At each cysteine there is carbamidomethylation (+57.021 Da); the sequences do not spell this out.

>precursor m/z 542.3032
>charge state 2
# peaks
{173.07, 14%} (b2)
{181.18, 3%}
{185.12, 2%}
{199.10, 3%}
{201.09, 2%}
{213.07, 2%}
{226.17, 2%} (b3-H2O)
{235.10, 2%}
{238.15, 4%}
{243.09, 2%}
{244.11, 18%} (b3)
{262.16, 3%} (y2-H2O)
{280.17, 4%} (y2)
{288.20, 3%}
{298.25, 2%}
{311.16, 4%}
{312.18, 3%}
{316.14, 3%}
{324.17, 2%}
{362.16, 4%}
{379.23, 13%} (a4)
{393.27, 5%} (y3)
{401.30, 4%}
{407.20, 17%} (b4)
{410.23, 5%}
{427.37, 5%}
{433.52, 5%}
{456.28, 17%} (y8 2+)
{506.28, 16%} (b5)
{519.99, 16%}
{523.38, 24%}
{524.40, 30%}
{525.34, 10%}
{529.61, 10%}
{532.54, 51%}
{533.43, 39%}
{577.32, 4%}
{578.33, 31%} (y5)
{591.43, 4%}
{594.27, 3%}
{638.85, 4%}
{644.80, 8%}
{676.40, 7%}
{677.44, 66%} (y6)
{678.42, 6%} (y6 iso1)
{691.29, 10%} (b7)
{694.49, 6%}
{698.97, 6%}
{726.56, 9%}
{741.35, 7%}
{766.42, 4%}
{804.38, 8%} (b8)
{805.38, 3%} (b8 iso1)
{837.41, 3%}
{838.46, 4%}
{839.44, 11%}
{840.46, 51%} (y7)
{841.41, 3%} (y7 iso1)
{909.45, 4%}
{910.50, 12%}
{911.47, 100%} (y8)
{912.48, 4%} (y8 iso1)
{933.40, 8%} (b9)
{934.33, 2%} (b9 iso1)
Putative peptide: TAAYVNAIEK[Label:2H(4)]
Confidence: 0.99
Modifications: a SILAC label on K10
Calculated monoisotopic mass: 1082.5910 Da
Precursor mass error: +0.8 ppm
Bonds covered: 7 of 9
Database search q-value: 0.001
Neutral mass: 1082.592 Da

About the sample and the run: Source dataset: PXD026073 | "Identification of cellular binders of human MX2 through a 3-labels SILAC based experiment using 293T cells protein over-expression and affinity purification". Organism: Homo sapiens. The study searches for cellular proteins that bind the interferon-induced antiviral protein MX2 in human 293T cells. Tagged MX2, MX1, the MX2 R11-13A mutant, GFP or GFP fused to the MX2 amino-terminal domain, or empty vector were over-expressed in cells labelled by 3-plex SILAC, affinity purified, pooled and compared by binding protein ratios. The proteins had been digested by trypsin. The instrument was LTQ Orbitrap Velos. MS2 resolution: low (0.5 m/z tolerance).